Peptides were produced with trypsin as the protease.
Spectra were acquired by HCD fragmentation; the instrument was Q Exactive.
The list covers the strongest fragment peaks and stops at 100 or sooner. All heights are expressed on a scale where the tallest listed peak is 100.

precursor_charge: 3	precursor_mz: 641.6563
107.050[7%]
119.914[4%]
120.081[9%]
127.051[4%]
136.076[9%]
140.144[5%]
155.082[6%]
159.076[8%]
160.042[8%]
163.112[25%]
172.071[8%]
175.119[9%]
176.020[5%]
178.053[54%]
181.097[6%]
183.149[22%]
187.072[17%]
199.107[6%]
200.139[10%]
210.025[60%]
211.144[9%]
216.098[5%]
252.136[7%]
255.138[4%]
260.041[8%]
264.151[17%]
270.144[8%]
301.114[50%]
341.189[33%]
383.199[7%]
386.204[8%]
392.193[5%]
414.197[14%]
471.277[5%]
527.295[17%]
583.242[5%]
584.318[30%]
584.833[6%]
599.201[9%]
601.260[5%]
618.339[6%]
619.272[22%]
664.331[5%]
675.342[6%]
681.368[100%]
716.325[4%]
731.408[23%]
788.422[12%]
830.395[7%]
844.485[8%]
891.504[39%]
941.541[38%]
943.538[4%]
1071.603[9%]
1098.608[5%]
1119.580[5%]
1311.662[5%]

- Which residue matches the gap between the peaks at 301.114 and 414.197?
  Spacing 113.083 -> leucine or isoleucine (L/I), residue mass 113.084.

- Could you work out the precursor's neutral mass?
  1921.947 Da, the result of (m/z minus 1.00728) times 3.

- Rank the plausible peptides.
  1. DANIPTAFSDPLPGPSAPR (99%)

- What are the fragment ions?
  {"imm F": 120.081, "internal PG": 155.082, "a2": 159.076, "y1": 175.119, "internal PT-H2O": 181.097, "internal IP-CO": 183.149, "b2": 187.072, "internal PT": 199.107, "internal IP": 211.144, "internal PGP": 252.136, "y5++": 264.151, "internal PTA": 270.144, "b3": 301.114, "y7++": 341.189, "a4": 386.204, "b4": 414.197, "y5": 527.295, "y6": 584.318, "internal PTAFSD": 619.272, "y7": 681.368, "b8": 830.395, "y9": 891.504, "y13": 1311.662}